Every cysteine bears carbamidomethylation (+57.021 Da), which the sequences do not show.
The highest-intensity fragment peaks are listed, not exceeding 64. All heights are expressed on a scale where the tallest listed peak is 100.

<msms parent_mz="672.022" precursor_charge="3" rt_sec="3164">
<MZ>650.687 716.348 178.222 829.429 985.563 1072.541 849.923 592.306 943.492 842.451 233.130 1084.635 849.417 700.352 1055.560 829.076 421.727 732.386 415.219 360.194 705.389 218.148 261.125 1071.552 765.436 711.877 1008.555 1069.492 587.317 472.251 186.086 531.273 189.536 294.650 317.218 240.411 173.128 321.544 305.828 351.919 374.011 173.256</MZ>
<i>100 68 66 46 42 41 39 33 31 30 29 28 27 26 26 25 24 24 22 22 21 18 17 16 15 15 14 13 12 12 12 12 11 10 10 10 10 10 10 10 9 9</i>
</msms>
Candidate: RM[Oxidation]NIGQILETHLGW[Dioxidation]VAK (0.90)
Mods: oxidation on M2 and dioxidation on W14
Elemental formula: C88H144N26O26S
Calculated monoisotopic mass: 2013.0466 Da
Backbone bonds with an ion: 11 of 16
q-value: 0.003
From protein: DNA-directed RNA polymerase subunit beta (rpoB, P60281)
Location: 916-932
Order not fixed by the main ion series: R1-I4, G13-W14, A16-K17
What each peak is: [(186.09, "GQ internal"), (218.15, "y2"), (294.65, "b5(2+)"), (317.22, "y3"), (415.22, "b7(2+)"), (421.73, "y7(2+)"), (472.25, "y8(2+)"), (531.27, "b4"), (592.31, "y5"), (650.69, "precursor-64(3+)"), (705.39, "y6"), (711.88, "b12(2+)"), (716.35, "b6"), (765.44, "b7-64"), (829.43, "b7"), (842.45, "y7"), (849.42, "b14(2+)"), (849.92, "b14(2+)+i"), (943.49, "y8"), (1071.55, "b9"), (1072.54, "y9")]

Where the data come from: The biological material was derived from Mycolicibacterium smegmatis. Sample conditions: material: cells; genotype: CarD-FLAG; treatment: anhydrotetracycline induction; dose: 1 ng/mL anhydrotetracycline; time: exponential phase (6 h); medium: Middlebrook 7H9 with 0.2% glycerol and 0.05% Tween 80; extract: anti-FLAG immunoprecipitation eluate. Protease for the digest: trypsin. Mass spectrometer: Orbitrap Fusion Lumos. Fragmentation method: HCD.